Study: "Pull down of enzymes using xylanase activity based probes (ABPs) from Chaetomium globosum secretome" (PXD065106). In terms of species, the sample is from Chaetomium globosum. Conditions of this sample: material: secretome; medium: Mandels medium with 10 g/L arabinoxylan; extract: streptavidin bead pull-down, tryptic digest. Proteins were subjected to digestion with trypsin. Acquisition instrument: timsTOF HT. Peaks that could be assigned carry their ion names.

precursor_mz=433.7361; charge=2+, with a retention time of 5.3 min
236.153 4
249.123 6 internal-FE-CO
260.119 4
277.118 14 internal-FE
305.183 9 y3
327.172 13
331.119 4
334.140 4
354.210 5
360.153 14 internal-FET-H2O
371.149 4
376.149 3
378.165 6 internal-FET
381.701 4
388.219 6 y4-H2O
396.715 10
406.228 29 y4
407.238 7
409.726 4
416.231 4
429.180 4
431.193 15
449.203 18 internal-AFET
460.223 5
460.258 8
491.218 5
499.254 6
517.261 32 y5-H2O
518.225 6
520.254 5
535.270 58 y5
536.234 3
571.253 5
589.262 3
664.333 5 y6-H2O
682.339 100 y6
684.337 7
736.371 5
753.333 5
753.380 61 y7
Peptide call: LAFETASK
Conf.: 99%
PTMs: none
Explained intensity: 70%
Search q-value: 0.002
Taxon: Chaetomium globosum
Precursor neutral mass: 865.458 Da